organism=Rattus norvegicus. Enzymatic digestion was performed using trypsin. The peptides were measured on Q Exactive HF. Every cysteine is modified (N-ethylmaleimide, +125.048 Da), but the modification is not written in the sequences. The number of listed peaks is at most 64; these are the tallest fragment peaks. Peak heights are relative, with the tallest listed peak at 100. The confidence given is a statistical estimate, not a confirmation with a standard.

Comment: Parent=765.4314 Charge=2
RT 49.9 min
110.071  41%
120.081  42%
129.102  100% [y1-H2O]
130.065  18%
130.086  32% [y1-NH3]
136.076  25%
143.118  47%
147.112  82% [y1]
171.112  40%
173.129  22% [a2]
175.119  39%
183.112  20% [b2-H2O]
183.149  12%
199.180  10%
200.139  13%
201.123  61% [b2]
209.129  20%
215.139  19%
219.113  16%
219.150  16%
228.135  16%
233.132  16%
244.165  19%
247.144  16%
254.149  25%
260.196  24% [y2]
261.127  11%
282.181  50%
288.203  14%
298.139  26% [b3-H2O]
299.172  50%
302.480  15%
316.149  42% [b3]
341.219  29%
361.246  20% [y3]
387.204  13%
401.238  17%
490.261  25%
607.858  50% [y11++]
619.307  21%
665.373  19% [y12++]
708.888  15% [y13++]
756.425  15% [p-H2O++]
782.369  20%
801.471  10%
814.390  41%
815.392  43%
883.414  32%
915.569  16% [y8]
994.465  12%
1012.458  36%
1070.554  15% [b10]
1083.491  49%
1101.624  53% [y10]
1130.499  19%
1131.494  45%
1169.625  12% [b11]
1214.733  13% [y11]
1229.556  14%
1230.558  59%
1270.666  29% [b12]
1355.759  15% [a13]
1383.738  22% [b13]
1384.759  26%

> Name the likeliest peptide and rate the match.
LSDIGEGIREVTIK
How sure: confident

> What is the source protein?
Dihydrolipoamide acetyltransferase component of pyruvate dehydrogenase complex (Dbt, F7EMY8), residues 69 to 82.

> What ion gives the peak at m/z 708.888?
Ion: y13++. m/z: 708.888. Corresponds to the last 13 residues (SDIGEGIREVTIK), charge 2+.

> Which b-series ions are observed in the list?
b2, b3, b10, b11, b12 and b13.